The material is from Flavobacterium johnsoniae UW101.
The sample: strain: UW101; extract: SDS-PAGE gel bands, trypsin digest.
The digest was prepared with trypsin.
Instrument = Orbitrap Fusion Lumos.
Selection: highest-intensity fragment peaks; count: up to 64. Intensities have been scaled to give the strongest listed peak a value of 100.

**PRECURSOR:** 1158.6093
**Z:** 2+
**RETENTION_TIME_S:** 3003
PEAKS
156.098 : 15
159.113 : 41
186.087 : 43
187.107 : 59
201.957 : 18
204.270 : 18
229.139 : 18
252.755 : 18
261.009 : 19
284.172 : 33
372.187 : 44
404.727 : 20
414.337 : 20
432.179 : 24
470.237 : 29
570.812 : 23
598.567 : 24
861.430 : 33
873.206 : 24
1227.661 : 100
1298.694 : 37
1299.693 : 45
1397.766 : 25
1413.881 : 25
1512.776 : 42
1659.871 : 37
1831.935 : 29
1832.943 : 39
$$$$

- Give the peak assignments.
  y2 +HK: 284.172
y4 +GE: 470.237
y7 +MFL: 861.430
y11: 1227.661
y12 +A: 1298.694
y13 +V: 1397.766
y14 +D: 1512.776
y15 +F: 1659.871
y17 +TA: 1831.935
b2 +SV: 187.107
b4 +GQ: 372.187
a2: 159.113
internal-GQ: 186.087
y12 M+1: 1299.693
y17 M+1: 1832.943

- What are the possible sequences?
  SVGQITAFDVAPAVVMFLGEHK - very strong

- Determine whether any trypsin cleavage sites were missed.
  No missed cleavages.

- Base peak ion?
  At m/z 1227.661: y11, corresponding to the last 11 residues (PAVVMFLGEHK), charge 1+.

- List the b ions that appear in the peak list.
  b2 and b4.